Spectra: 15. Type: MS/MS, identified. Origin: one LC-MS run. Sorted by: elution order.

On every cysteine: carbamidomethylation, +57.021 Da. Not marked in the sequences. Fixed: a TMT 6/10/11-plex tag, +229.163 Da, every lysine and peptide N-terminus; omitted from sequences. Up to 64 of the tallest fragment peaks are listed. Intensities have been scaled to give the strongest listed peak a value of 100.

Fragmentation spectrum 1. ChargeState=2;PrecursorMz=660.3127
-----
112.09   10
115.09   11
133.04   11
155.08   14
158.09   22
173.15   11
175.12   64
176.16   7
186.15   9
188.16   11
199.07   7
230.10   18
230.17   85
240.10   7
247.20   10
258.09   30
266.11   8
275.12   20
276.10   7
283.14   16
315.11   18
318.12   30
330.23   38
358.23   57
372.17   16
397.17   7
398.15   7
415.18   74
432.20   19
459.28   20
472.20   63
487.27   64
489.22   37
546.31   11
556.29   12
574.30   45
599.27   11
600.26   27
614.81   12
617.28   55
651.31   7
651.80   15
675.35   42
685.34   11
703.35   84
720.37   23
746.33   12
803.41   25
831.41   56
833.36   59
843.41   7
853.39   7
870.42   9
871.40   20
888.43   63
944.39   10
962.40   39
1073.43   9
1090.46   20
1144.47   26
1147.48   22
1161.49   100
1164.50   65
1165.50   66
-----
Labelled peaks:
175.12  y1+ +R
432.20  y3+ +PC
489.22  y4+ +G
617.28  y5+ +Q
746.33  y6+ +E
833.36  y7+ +S
962.40  y8+ +E
358.23  b1+ +Q
487.27  b2+ +E
574.30  b3+ +S
703.35  b4+ +E
831.41  b5+ +Q
888.43  b6+ +G
158.09  y1-NH3+
318.12  y2-NH3+
415.18  y3-NH3+
472.20  y4-NH3+
600.26  y5-NH3+
944.39  y8-H2O+
556.29  b3-H2O+
685.34  b4-H2O+
870.42  b6-H2O+
871.40  b6-NH3+
330.23  a1+
459.28  a2+
546.31  a3+
675.35  a4+
803.41  a5+
651.31  p-H2O++
651.80  p-NH3++
155.08  internal GP
230.10  internal PC-CO
258.09  internal PC
283.14  internal QGP
315.11  internal GPC
112.09  imm. R-NH3
133.04  imm. C(cam)
230.17  tag ion
Proposed peptide: QESEQGPCR (high, 99%)
PTMs: only the fixed ones; Residues the ladder does not order: P7-C8

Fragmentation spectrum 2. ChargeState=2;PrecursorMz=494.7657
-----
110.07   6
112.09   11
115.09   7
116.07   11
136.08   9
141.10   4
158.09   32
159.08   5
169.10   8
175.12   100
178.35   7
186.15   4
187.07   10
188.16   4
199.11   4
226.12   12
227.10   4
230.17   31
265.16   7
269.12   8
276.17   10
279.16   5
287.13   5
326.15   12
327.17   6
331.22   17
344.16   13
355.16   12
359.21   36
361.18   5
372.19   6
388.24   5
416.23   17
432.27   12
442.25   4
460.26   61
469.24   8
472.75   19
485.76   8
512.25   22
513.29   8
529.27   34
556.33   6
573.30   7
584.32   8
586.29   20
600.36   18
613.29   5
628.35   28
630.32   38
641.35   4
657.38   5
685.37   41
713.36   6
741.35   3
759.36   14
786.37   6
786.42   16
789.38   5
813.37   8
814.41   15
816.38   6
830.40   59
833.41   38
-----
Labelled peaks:
175.12  y1+ +R
361.18  y3+ +GE
529.27  y5+ +PA
630.32  y6+ +T
359.21  b1+ +E
460.26  b2+ +T
628.35  b4+ +PA
685.37  b5+ +G
814.41  b6+ +E
158.09  y1-NH3+
287.13  y2-NH3+
344.16  y3-NH3+
512.25  y5-NH3+
613.29  y6-NH3+
442.25  b2-H2O+
331.22  a1+
432.27  a2+
600.36  a4+
657.38  a5+
786.42  a6+
485.76  p-H2O++
141.10  internal PA-CO
159.08  internal GE-CO
169.10  internal PA
187.07  internal GE
199.11  internal TP
226.12  internal PAG
327.17  internal TPAG
355.16  internal PAGE
112.09  imm. R-NH3
230.17  tag ion
Proposed peptide: ETPAGER (high, 98%)
PTMs: only the fixed ones; Residues the ladder does not order: P3-A4

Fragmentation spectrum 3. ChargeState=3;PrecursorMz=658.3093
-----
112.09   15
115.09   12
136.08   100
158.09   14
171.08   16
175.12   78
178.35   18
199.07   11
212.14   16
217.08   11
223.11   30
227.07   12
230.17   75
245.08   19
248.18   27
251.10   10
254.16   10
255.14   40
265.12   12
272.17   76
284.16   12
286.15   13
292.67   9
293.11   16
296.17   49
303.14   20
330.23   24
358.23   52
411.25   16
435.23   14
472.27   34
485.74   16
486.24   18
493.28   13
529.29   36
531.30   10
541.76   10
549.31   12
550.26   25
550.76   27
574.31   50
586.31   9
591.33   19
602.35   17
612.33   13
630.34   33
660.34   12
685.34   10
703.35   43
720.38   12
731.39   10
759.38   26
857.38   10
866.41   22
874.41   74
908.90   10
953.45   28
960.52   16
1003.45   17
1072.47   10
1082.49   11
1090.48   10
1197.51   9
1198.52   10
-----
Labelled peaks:
175.12  y1+ +R
272.17  y2+ +P
591.33  y4+ +YR
296.17  y4++
720.38  y5+ +E
485.74  y7++ +SY
550.26  y8++ +E
358.23  b1+ +Q
472.27  b2+ +N
529.29  b3+ +G
630.34  b4+ +T
759.38  b5+ +E
874.41  b6+ +D
1003.45  b7+ +E
1090.48  b8+ +S
158.09  y1-NH3+
254.16  y2-H2O+
255.14  y2-NH3+
411.25  y3-NH3+
574.31  y4-NH3+
703.35  y5-NH3+
866.41  y6-NH3+
953.45  y7-NH3+
1082.49  y8-NH3+
1197.51  y9-NH3+
612.33  b4-H2O+
857.38  b6-NH3+
1072.47  b8-H2O+
330.23  a1+
602.35  a4+
731.39  a5+
199.07  internal ES-H2O
217.08  internal ES
223.11  internal SY-CO
227.07  internal ED-H2O
245.08  internal ED
251.10  internal SY
265.12  internal YE-CO
293.11  internal YE
112.09  imm. R-NH3
136.08  imm. Y
230.17  tag ion
486.24  y7++ isotope
550.76  y8++ isotope
1198.52  y9-NH3+ isotope
Proposed peptide: QNGTEDESYEYRPR (high, 99%)
PTMs: only the fixed ones; Residues the ladder does not order: Y11-R12

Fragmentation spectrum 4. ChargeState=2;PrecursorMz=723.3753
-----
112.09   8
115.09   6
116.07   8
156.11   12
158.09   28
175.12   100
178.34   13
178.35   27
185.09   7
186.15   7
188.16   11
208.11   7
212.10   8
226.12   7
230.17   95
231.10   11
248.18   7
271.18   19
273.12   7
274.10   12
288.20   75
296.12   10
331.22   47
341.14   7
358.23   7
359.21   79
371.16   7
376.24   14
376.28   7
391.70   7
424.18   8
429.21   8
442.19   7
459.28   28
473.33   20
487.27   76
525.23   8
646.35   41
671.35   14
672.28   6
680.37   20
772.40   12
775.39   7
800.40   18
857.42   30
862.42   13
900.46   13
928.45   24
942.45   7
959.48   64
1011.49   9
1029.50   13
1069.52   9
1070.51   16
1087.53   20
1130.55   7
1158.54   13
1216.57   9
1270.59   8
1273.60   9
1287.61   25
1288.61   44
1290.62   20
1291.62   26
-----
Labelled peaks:
175.12  y1+ +R
288.20  y2+ +L
646.35  y6+
775.39  y7+ +E
862.42  y8+ +S
959.48  y9+ +P
1087.53  y10+ +Q
359.21  b1+ +E
487.27  b2+ +Q
671.35  b4+ +PS
800.40  b5+ +E
857.42  b6+ +G
928.45  b7+ +A
1029.50  b8+ +T
1158.54  b9+ +E
158.09  y1-NH3+
271.18  y2-NH3+
942.45  y9-NH3+
1069.52  y10-H2O+
1070.51  y10-NH3+
1011.49  b8-H2O+
331.22  a1+
459.28  a2+
772.40  a5+
900.46  a7+
1130.55  a9+
185.09  internal PS
226.12  internal QP
231.10  internal TE
274.10  internal SEG
371.16  internal PSEG
442.19  internal QPSE
112.09  imm. R-NH3
230.17  tag ion
Proposed peptide: EQPSEGATELR (high, 99%)
PTMs: only the fixed ones; Residues the ladder does not order: none

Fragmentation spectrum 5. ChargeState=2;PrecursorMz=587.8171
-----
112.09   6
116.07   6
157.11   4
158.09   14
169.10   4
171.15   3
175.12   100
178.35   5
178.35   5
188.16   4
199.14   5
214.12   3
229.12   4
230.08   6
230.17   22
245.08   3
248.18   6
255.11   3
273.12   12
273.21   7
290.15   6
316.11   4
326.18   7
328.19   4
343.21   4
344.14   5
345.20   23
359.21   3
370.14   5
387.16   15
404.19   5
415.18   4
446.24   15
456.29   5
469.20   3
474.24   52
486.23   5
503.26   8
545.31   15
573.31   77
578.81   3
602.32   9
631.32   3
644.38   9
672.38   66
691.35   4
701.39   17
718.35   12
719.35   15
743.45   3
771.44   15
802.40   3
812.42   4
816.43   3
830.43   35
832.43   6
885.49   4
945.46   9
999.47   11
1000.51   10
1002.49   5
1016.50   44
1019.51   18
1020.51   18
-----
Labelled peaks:
175.12  y1+ +R
290.15  y2+ +D
404.19  y3+ +N
503.26  y4+ +V
602.32  y5+ +V
701.39  y6+ +V
830.43  y7+ +E
345.20  b1+ +D
474.24  b2+ +E
573.31  b3+ +V
672.38  b4+ +V
771.44  b5+ +V
885.49  b6+ +N
1000.51  b7+ +D
157.11  y1-H2O+
158.09  y1-NH3+
273.12  y2-NH3+
387.16  y3-NH3+
486.23  y4-NH3+
812.42  y7-H2O+
446.24  a2+
545.31  a3+
644.38  a4+
743.45  a5+
578.81  p-H2O++
171.15  internal VV-CO
199.14  internal VV
214.12  internal VN
229.12  internal EV
230.08  internal ND
328.19  internal EVV
112.09  imm. R-NH3
230.17  tag ion
Proposed peptide: DEVVVNDR (high, 99%)
PTMs: only the fixed ones; Residues the ladder does not order: none

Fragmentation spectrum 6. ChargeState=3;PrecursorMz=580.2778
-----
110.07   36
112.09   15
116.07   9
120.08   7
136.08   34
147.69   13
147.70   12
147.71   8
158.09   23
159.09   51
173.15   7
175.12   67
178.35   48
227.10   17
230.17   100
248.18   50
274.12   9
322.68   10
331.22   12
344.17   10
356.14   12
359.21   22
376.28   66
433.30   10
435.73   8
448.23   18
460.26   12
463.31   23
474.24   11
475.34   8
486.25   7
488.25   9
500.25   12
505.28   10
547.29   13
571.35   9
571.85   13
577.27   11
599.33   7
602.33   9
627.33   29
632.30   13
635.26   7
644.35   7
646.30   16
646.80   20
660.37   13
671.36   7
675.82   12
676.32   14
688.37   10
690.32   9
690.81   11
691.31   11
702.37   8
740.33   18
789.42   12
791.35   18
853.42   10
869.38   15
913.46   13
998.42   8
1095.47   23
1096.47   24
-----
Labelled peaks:
175.12  y1+ +R
448.23  y3+ +SW
577.27  y4+ +E
740.33  y5+ +Y
869.38  y6+ +E
998.42  y7+ +E
1095.47  y8+ +P
690.81  y10++ +ER
359.21  b1+ +E
488.25  b2+ +E
322.68  b3++ +R
435.73  b5++ +PE
500.25  b6++ +E
646.30  b8++ +YE
158.09  y1-NH3+
344.17  y2-NH3+
627.33  b3-NH3+
853.42  b5-NH3+
331.22  a1+
460.26  a2+
356.14  internal PEE
112.09  imm. R-NH3
136.08  imm. Y
159.09  imm. W
230.17  tag ion
646.80  b8++ isotope
691.31  y10++ isotope
1096.47  y8+ isotope
Proposed peptide: EERPEEYESWR (high, 99%)
PTMs: only the fixed ones; Residues the ladder does not order: S9-W10

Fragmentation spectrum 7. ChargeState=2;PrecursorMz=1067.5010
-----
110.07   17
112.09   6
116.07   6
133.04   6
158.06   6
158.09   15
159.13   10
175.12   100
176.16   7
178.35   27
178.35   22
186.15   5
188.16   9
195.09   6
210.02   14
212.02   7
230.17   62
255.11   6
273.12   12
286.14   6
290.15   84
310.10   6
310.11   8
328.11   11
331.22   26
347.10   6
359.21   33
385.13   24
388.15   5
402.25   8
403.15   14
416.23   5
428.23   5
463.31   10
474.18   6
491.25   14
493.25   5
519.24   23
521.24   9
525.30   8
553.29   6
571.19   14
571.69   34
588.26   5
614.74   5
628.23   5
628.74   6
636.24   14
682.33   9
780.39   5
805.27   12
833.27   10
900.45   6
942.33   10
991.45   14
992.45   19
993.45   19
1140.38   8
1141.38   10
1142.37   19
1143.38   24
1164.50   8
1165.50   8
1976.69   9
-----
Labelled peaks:
463.31  y2+ +SK
780.39  y5+ +SDD
359.21  b1+ +E
416.23  b2+ +G
553.29  b3+ +H
682.33  b4+ +E
331.22  a1+
525.30  a3+
110.07  imm. H
230.17  tag ion
Proposed peptide: EGHETPMDIDSDDSK (fairly high, 90%)
PTMs: only the fixed ones; Residues the ladder does not order: T5-D10, S11-D13, S14-K15

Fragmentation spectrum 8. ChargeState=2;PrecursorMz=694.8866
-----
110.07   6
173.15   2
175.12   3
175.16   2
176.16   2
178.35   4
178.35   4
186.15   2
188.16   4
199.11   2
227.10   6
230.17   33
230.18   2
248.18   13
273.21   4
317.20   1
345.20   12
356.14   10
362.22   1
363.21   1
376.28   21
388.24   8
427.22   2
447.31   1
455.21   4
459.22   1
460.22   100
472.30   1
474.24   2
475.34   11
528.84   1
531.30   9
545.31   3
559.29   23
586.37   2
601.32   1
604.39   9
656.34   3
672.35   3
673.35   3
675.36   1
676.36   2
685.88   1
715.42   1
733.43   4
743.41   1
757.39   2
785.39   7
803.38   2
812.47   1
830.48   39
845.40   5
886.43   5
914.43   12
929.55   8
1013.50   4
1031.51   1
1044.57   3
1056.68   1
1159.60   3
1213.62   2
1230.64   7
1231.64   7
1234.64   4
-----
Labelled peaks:
376.28  y1+ +K
475.34  y2+ +V
604.39  y3+ +E
733.43  y4+ +E
830.48  y5+ +P
929.55  y6+ +V
1044.57  y7+ +D
345.20  b1+ +D
460.22  b2+ +D
559.29  b3+ +V
656.34  b4+ +P
785.39  b5+ +E
914.43  b6+ +E
1013.50  b7+ +V
586.37  y3-H2O+
715.42  y4-H2O+
812.47  y5-H2O+
317.20  a1+
531.30  a3+
757.39  a5+
886.43  a6+
685.88  p-H2O++
199.11  internal PE-CO
227.10  internal PE
356.14  internal PEE
455.21  internal VPEE
230.17  tag ion
Proposed peptide: DDVPEEVK (high, 99%)
PTMs: only the fixed ones; Residues the ladder does not order: none

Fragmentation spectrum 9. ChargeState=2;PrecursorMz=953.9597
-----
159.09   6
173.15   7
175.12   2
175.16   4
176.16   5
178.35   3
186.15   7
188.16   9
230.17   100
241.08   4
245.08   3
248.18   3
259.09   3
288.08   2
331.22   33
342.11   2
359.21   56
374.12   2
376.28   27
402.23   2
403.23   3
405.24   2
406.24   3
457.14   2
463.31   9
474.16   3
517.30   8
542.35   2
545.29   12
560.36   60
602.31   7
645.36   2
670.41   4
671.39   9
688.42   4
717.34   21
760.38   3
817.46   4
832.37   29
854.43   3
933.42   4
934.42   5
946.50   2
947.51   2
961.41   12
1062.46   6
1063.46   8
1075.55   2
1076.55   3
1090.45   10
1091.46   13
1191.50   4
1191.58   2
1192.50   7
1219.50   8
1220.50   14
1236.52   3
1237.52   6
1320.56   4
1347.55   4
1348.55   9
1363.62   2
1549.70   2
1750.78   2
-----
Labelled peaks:
376.28  y1+ +K
463.31  y2+ +S
560.36  y3+ +P
688.42  y4+ +Q
817.46  y5+ +E
946.50  y6+ +E
1075.55  y7+ +E
359.21  b1+ +E
545.29  b2+ +W
602.31  b3+ +G
717.34  b4+ +D
832.37  b5+ +D
961.41  b6+ +E
1090.45  b7+ +E
1219.50  b8+ +E
1347.55  b9+ +Q
542.35  y3-H2O+
670.41  y4-H2O+
671.39  y4-NH3+
331.22  a1+
517.30  a2+
933.42  a6+
1062.46  a7+
1191.50  a8+
241.08  internal EE-H2O
245.08  internal DE
259.09  internal EE
288.08  internal GDD
374.12  internal DEE
474.16  internal WGDD
159.09  imm. W
230.17  tag ion
934.42  a6+ isotope
947.51  y6+ isotope
1063.46  a7+ isotope
1076.55  y7+ isotope
1091.46  b7+ isotope
Proposed peptide: EWGDDEEEQPSK (high, 99%)
PTMs: only the fixed ones; Residues the ladder does not order: none

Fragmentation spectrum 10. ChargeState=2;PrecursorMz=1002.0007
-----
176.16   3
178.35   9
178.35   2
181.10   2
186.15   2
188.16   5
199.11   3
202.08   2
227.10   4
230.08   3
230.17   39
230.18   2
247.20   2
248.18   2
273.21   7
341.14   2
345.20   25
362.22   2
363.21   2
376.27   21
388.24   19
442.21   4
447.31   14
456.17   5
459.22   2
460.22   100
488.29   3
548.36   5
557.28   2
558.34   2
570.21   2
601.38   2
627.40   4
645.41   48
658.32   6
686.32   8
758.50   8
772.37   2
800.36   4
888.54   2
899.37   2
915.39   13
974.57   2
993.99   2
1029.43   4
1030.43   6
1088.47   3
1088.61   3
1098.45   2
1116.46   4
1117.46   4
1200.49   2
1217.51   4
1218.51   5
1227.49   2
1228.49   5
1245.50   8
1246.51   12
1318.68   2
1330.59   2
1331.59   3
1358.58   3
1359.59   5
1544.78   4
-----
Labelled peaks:
376.27  y1+ +K
447.31  y2+ +A
548.36  y3+ +T
645.41  y4+ +P
758.50  y5+ +L
974.57  y7+ +SE
1088.61  y8+ +N
345.20  b1+ +D
460.22  b2+ +D
557.28  b3+ +P
686.32  b4+ +E
800.36  b5+ +N
915.39  b6+ +D
1029.43  b7+ +N
1116.46  b8+ +S
1245.50  b9+ +E
1358.58  b10+ +L
627.40  y4-H2O+
442.21  b2-H2O+
1098.45  b8-H2O+
1227.49  b9-H2O+
1228.49  b9-NH3+
658.32  a4+
772.37  a5+
1088.47  a8+
1217.51  a9+
1330.59  a10+
181.10  internal PT-H2O
199.11  internal PT
202.08  internal NS
227.10  internal PE
230.08  internal ND
341.14  internal PEN
456.17  internal DPEN
570.21  internal PENDN
230.17  tag ion
1117.46  b8+ isotope
1218.51  a9+ isotope
1246.51  b9+ isotope
1331.59  a10+ isotope
Proposed peptide: DDPENDNSELPTAK (high, 99%)
PTMs: only the fixed ones; Residues the ladder does not order: none

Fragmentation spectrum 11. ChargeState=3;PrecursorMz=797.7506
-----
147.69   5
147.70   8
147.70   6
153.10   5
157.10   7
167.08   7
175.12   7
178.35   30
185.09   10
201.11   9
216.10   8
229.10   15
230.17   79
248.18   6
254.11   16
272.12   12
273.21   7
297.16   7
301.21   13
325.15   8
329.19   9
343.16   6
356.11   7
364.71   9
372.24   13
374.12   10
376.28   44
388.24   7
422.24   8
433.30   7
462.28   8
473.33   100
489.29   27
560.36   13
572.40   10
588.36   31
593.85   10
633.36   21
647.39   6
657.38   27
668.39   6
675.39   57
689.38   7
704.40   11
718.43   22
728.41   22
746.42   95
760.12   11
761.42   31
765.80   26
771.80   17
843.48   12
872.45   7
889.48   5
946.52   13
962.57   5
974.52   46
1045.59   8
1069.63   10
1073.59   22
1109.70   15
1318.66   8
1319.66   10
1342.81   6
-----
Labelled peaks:
376.28  y1+ +K
473.33  y2+ +P
633.36  y3+ +C
704.40  y4+ +A
761.42  y5+ +G
889.48  y6+ +Q
1318.66  y11+
388.24  b2+ +GT
489.29  b3+ +T
588.36  b4+ +V
675.39  b5+ +S
746.42  b6+ +A
843.48  b7+ +P
974.52  b8+ +M
1073.59  b9+ +V
872.45  y6-NH3+
657.38  b5-H2O+
728.41  b6-H2O+
560.36  a4+
647.39  a5+
718.43  a6+
946.52  a8+
1045.59  a9+
157.10  internal PS-CO
167.08  internal PS-H2O
185.09  internal PS
201.11  internal PM-CO
216.10  internal SQ
229.10  internal PM
254.11  internal PSS-H2O
272.12  internal PSS
343.16  internal PSSA
230.17  tag ion
1319.66  y11+ isotope
Proposed peptide: GTTVSAPMVPSSASQGACPK (high, 99%)
PTMs: only the fixed ones; Residues the ladder does not order: G1-T2, P10-S14

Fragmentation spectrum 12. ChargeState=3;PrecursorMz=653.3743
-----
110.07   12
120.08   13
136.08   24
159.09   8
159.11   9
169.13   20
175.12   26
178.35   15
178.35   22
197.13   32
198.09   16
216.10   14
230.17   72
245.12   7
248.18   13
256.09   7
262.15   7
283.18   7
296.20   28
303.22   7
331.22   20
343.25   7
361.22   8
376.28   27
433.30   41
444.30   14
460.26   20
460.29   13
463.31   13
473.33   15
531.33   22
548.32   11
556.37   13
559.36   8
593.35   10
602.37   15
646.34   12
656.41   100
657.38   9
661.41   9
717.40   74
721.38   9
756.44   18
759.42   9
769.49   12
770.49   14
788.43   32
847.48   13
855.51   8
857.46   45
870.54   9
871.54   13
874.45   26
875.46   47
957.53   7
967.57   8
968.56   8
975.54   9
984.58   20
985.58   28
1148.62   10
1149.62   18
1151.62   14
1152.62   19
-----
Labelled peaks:
175.12  y1+ +R
262.15  y2+ +S
361.22  y3+ +V
460.29  y4+ +V
559.36  y5+ +V
656.41  y6+ +P
769.49  y7+ +L
870.54  y8+ +T
984.58  y9+ +N
331.22  b1+ +T
444.30  b2+ +L
531.33  b3+ +S
602.37  b4+ +A
717.40  b5+ +D
788.43  b6+ +A
875.46  b7+ +S
245.12  y2-NH3+
857.46  b7-H2O+
303.22  a1+
169.13  internal PV-CO
197.13  internal PV
198.09  internal NT-H2O
216.10  internal NT
296.20  internal PVV
230.17  tag ion
Proposed peptide: TLSADASVNTLPVVVSR (high, 99%)
PTMs: only the fixed ones; Residues the ladder does not order: none

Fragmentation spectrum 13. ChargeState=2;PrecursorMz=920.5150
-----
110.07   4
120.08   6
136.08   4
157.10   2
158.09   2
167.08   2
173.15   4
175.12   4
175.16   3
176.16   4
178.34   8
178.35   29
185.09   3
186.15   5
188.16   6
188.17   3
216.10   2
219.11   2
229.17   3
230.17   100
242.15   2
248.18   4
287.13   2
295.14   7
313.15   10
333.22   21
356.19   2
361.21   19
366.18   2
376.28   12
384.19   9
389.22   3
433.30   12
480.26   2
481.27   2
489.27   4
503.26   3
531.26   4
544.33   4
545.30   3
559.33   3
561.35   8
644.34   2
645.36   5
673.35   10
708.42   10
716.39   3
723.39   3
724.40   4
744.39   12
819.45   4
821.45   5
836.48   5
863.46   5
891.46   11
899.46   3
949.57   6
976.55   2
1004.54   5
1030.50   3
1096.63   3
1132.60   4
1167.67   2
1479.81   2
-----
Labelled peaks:
376.28  y1+ +K
433.30  y2+ +G
561.35  y3+ +Q
708.42  y4+ +F
836.48  y5+ +Q
949.57  y6+ +L
1096.63  y7+ +F
1167.67  y8+ +A
1479.81  y11+ +PSQ
361.21  b1+ +M
545.30  b3+ +PS
673.35  b4+ +Q
744.39  b5+ +A
891.46  b6+ +F
1004.54  b7+ +L
1132.60  b8+ +Q
544.33  y3-NH3+
819.45  y5-NH3+
333.22  a1+
645.36  a4+
716.39  a5+
863.46  a6+
976.55  a7+
287.13  internal SQA
295.14  internal PSQ-H2O
313.15  internal PSQ
384.19  internal PSQA
389.22  internal FLQ
531.26  internal PSQAF
644.34  internal PSQAFL
120.08  imm. F
230.17  tag ion
Proposed peptide: MPSQAFLQFQGK (high, 99%)
PTMs: only the fixed ones; Residues the ladder does not order: P2-S3

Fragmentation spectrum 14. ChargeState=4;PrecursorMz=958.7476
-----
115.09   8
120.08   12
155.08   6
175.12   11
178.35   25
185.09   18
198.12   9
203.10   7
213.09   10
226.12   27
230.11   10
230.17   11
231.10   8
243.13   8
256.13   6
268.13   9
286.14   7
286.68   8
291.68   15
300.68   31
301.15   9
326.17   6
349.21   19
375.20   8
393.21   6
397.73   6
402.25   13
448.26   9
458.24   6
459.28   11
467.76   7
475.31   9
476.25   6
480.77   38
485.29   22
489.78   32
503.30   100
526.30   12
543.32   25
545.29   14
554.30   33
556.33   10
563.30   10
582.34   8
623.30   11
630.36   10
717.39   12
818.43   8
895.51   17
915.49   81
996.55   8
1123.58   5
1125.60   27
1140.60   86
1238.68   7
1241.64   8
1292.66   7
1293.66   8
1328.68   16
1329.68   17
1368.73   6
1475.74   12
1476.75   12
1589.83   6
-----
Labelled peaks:
175.12  y1+ +R
543.32  y5+
630.36  y6+ +S
717.39  y7+ +S
818.43  y8+ +T
915.49  y9+ +P
1140.60  y11+ +PQ
1241.64  y12+ +T
1328.68  y13+ +S
1475.74  y14+ +F
402.25  b2+ +AT
503.30  b3+ +T
895.51  b7+
996.55  b8+ +T
1125.60  b9+ +E
1238.68  b10+ +L
526.30  y5-NH3+
1123.58  y11-NH3+
485.29  b3-H2O+
582.34  b4-H2O+
475.31  a3+
155.08  internal PG
185.09  internal SP
198.12  internal PQ-CO
203.10  internal TT
213.09  internal TE-H2O
226.12  internal PQ
230.11  internal TQ
231.10  internal TE
243.13  internal EL
268.13  internal STP-H2O
286.14  internal STP
301.15  internal TQA
393.21  internal TPPP
623.30  internal PPPTTE
120.08  imm. F
230.17  tag ion
1329.68  y13+ isotope
1476.75  y14+ isotope
Proposed peptide: ATTPPPTTELETATTTTTQALFSTPQPTSSPGLTR (fairly high, 90%)
PTMs: only the fixed ones; Residues the ladder does not order: A1-T2, P4-T7, E11-L21, P25-Q26, P31-T34

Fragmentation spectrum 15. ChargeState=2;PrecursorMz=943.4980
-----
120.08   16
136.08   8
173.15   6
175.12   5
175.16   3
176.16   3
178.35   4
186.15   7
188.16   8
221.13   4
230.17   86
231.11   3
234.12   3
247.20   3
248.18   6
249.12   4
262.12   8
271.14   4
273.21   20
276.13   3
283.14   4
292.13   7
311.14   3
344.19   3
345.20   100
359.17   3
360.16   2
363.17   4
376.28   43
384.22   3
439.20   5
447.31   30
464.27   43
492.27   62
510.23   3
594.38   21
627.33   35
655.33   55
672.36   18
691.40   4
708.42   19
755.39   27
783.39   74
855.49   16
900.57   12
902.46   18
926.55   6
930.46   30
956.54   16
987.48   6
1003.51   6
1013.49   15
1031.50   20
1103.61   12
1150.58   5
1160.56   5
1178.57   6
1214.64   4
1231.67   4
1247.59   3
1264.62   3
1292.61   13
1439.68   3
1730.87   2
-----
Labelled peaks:
376.28  y1+ +K
447.31  y2+ +A
594.38  y3+ +F
708.42  y4+ +N
855.49  y5+ +F
956.54  y6+ +T
1103.61  y7+ +F
1231.67  y8+ +Q
345.20  b1+ +D
492.27  b2+ +F
655.33  b3+ +Y
783.39  b4+ +Q
930.46  b5+ +F
1031.50  b6+ +T
1178.57  b7+ +F
1292.61  b8+ +N
1439.68  b9+ +F
691.40  y4-NH3+
1214.64  y8-NH3+
1013.49  b6-H2O+
1160.56  b7-H2O+
464.27  a2+
627.33  a3+
755.39  a4+
902.46  a5+
1003.51  a6+
1150.58  a7+
1264.62  a8+
221.13  internal FT-CO
231.11  internal FT-H2O
234.12  internal FN-CO
249.12  internal FT
262.12  internal FN
276.13  internal QF
283.14  internal FY-CO
292.13  internal YQ
311.14  internal FY
363.17  internal TFN
439.20  internal FYQ
510.23  internal FTFN
120.08  imm. F
136.08  imm. Y
230.17  tag ion
Proposed peptide: DFYQFTFNFAK (high, 99%)
PTMs: only the fixed ones; Residues the ladder does not order: none

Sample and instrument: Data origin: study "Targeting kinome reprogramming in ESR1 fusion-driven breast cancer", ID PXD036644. The study covers Homo sapiens and Mus musculus. The sample: material: patient-derived xenograft tumor; clinical group: ER-positive breast cancer; fraction: 04. The protease here was trypsin. Instrument = LTQ Orbitrap; fragmentation = HCD.